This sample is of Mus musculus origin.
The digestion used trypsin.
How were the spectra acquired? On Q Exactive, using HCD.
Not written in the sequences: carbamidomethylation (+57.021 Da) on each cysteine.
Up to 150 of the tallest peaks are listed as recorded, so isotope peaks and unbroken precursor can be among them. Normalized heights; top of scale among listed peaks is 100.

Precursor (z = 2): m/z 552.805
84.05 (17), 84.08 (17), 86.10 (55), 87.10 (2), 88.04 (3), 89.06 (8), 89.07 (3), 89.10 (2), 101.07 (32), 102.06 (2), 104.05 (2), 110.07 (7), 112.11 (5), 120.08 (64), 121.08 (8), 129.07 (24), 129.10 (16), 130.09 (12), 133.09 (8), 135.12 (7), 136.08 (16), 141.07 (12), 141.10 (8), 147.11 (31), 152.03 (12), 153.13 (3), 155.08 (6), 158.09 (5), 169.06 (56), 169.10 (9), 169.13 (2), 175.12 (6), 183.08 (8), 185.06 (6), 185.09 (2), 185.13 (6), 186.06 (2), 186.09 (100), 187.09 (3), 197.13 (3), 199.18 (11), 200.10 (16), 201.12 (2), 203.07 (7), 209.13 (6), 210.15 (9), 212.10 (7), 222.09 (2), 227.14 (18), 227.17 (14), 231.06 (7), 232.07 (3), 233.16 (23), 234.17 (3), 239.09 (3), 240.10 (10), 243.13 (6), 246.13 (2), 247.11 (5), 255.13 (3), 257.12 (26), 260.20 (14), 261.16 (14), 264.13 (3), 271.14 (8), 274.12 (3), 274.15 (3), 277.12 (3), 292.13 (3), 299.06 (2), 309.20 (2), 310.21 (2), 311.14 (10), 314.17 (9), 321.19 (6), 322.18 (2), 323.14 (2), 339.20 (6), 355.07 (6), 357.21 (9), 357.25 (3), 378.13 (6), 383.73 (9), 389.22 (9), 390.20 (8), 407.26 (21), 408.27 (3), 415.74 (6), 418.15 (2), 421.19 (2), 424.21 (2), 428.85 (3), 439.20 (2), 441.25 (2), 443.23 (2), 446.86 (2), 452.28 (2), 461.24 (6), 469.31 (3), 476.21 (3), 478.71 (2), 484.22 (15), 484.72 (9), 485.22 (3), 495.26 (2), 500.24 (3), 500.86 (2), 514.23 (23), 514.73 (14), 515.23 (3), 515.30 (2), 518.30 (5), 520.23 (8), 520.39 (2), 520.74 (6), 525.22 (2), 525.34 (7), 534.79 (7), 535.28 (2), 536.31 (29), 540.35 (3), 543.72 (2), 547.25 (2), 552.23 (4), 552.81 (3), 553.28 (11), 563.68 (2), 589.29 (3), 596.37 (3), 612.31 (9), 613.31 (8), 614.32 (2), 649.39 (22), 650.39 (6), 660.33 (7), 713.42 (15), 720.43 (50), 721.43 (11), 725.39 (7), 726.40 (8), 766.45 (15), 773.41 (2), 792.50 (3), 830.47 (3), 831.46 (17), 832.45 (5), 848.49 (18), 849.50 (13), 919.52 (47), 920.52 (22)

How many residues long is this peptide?
10 amino acid residues.

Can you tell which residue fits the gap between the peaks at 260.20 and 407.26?
The gap amounts to 147.06; the matching residue is phenylalanine (F) at residue mass 147.07.

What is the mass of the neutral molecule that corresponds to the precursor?
The value is 1103.595 Da, the product of (m/z − 1.00728) and 2.

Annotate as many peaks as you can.
147.11 y1 +K | 260.20 y2 +L | 407.26 y3 +F | 536.31 y4 +E | 649.39 y5 +I | 720.43 y6 +A | 848.49 y7 +Q | 919.52 y8 +A | 186.09 b2 +GQ | 257.12 b3 +A | 129.10 y1-H2O | 130.09 y1-NH3 | 518.30 y4-H2O | 830.47 y7-H2O | 831.46 y7-NH3 | 415.74 y7-H2O++ | 169.06 b2-NH3 | 240.10 b3-NH3 | 439.20 b5-NH3 | 158.09 a2 | 185.13 internal-AI | 200.10 internal-QA | 233.16 internal-FL-CO | 243.13 internal-IE | 261.16 internal-FL | 271.14 internal-AQA | 277.12 internal-EF | 314.17 internal-AIE | 390.20 internal-IEF | 461.24 internal-AIEF | 84.05 immonium E-H2O | 84.08 immonium K-NH3 | 86.10 immonium L/I | 101.07 immonium Q | 102.06 immonium E | 120.08 immonium F | 87.10 immonium L/I isotope | 121.08 immonium F isotope | 187.09 b2 isotope | 234.17 internal-FL-CO isotope | 408.27 y3 isotope | 650.39 y5 isotope | 721.43 y6 isotope | 920.52 y8 isotope

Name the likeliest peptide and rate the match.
{"GQAQAIEFLK": "99%"}

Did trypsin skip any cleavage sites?
None.